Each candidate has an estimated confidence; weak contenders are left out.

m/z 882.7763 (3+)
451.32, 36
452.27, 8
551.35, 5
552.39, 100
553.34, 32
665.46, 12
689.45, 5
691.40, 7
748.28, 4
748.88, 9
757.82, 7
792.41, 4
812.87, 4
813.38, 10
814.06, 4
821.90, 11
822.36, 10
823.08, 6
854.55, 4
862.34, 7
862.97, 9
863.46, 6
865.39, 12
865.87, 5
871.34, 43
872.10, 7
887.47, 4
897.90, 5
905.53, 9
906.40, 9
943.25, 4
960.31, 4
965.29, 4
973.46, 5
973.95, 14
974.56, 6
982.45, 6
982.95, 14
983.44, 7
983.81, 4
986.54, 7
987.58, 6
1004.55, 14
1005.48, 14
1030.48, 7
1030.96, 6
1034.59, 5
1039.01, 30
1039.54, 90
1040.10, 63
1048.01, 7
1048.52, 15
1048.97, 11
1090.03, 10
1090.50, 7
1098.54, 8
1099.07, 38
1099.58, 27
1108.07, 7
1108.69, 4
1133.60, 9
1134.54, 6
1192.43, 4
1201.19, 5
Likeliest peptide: VESVFETLVEDSAEEESTLTK(tmtpro)
Estimated confidence: 90%
Lower-ranked matches: none found
Modified residues: a TMTpro tag on K21 | Theoretical neutral mass: 2645.3132 Da | Share of listed intensity explained: 41% | Bonds covered: 7 of 20 | Order not shown by the fragments: V1-T7, D11-T18
Fragment assignments:
451.32, 36 <y1>
452.27, 8 <y1 iso1>
551.35, 5 <n/a>
552.39, 100 <y2>
553.34, 32 <y2 iso1>
665.46, 12 <y3>
689.45, 5 <n/a>
691.40, 7 <n/a>
748.28, 4 <n/a>
748.88, 9 <n/a>
757.82, 7 <n/a>
792.41, 4 <b7>
812.87, 4 <n/a>
813.38, 10 <y12-NH3++ or y12-H2O++>
814.06, 4 <n/a>
821.90, 11 <y12++>
822.36, 10 <n/a>
823.08, 6 <n/a>
854.55, 4 <n/a>
862.34, 7 <n/a>
862.97, 9 <n/a>
863.46, 6 <n/a>
865.39, 12 <n/a>
865.87, 5 <n/a>
871.34, 43 <y13++>
872.10, 7 <n/a>
887.47, 4 <b8-H2O>
897.90, 5 <n/a>
905.53, 9 <b8>
906.40, 9 <n/a>
943.25, 4 <n/a>
960.31, 4 <n/a>
965.29, 4 <n/a>
973.46, 5 <n/a>
973.95, 14 <n/a>
974.56, 6 <n/a>
982.45, 6 <n/a>
982.95, 14 <n/a>
983.44, 7 <n/a>
983.81, 4 <n/a>
986.54, 7 <b9-H2O>
987.58, 6 <n/a>
1004.55, 14 <b9>
1005.48, 14 <n/a>
1030.48, 7 <n/a>
1030.96, 6 <n/a>
1034.59, 5 <n/a>
1039.01, 30 <b19-H2O++>
1039.54, 90 <n/a>
1040.10, 63 <n/a>
1048.01, 7 <b19++>
1048.52, 15 <n/a>
1048.97, 11 <n/a>
1090.03, 10 <n/a>
1090.50, 7 <n/a>
1098.54, 8 <b20++>
1099.07, 38 <n/a>
1099.58, 27 <n/a>
1108.07, 7 <n/a>
1108.69, 4 <n/a>
1133.60, 9 <b10>
1134.54, 6 <b10 iso1>
1192.43, 4 <n/a>
1201.19, 5 <n/a>

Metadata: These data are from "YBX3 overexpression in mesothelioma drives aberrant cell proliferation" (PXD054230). Origin (species): Homo sapiens. Experimental condition: material: cultured cells; mixed conditions: mesothelioma patient-derived cell lines 7T, 8T, 13T and healthy primary control cells. Proteins were digested with trypsin. Acquired on Orbitrap Fusion Lumos with CID. MS2 resolution: low (0.5 m/z tolerance).